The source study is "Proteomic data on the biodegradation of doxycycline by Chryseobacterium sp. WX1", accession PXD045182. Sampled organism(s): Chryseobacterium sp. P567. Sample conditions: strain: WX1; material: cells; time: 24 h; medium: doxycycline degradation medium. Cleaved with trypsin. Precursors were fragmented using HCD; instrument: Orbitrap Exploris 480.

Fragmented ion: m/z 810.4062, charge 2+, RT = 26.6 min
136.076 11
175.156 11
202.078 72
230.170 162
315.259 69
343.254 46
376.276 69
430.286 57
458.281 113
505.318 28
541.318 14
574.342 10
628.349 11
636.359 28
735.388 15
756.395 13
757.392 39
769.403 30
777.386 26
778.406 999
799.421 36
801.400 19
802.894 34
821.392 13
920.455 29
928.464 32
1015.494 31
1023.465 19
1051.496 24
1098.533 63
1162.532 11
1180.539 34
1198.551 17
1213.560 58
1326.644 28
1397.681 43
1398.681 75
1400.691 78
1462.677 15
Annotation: 376.276 is y1 +K[TMT6plex]; 505.318 is y2 +E; 636.359 is y3 +M; 799.421 is y4 +Y; 928.464 is y5 +E; 1015.494 is y6 +S; 1162.532 is y7 +M[Oxidation]; 343.254 is b1 +[TMT6plex]-I; 458.281 is b2 +D; 821.392 is b5 +M[Oxidation]SE; 1098.533 is y7-CH4SO; 1213.560 is y8-CH4SO; 541.318 is b3-CH4SO; 628.349 is b4-CH4SO; 757.392 is b5-CH4SO; 920.455 is b6-CH4SO; 1051.496 is b7-CH4SO; 1180.539 is b8-CH4SO; 315.259 is a1; 430.286 is a2; 778.406 is precursor-CH4SO++; 801.400 is precursor-H2O++; 136.076 is imm. Y; 230.170 is intact tag
Best candidate: [TMT6plex]-IDM[Oxidation]SEYMEK[TMT6plex] - 99%
Molecular formula: C64[13C]8H116N12[15N]2O23S2
Theoretical neutral mass: 1618.7988 Da
Precursor error: -0.6 ppm
Matched intensity: 80%
Measured neutral mass: 1618.798 Da
Order not fixed by the main ion series: none